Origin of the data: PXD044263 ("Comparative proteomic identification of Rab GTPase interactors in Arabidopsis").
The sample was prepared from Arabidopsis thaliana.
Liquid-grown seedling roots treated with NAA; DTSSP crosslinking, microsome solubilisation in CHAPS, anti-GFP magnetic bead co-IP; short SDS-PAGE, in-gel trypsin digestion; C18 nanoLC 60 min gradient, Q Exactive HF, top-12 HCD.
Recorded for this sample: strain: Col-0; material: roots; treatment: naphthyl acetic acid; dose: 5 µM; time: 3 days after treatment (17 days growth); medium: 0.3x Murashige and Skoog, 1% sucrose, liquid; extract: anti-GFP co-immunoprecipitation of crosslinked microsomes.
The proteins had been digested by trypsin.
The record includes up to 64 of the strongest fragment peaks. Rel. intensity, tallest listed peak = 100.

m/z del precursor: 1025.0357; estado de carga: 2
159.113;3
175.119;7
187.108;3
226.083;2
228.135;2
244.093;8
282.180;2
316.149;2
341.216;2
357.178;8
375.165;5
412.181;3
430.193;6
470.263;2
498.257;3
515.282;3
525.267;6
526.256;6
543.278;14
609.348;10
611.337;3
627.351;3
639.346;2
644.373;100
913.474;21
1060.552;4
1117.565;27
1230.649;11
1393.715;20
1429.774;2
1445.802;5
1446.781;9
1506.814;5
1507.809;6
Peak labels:
- y(1), 175.119
- y(6), 644.373
- y(9), 913.474
- y(10), 1060.552
- y(11), 1117.565
- y(12), 1230.649
- y(13), 1393.715
- b(2), 187.108
- b(3), 316.149
- b(4), 430.193
- b(5), 543.278
- y(6)-NH3, 627.351
- b(4)-H2O, 412.181
- b(5)-H2O, 525.267
- b(5)-NH3, 526.256
- a(2), 159.113
- a(5), 515.282
- internal EN-H2O, 226.083
- internal NL, 228.135
- internal EN, 244.093
- internal NLI, 341.216
- internal ENL, 357.178
- internal ENLI, 470.263
Peptide call: SVENLIYIGFPGDPSTAIR [firm]
Mods: none
Calculated mass: 2048.0579 Da
Mass error: -0.5 ppm
Explained intensity: 84%
Bond coverage: 11 of 18
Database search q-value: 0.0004
Order not fixed by the main ion series: S1-V2, P11-D13, P14-I18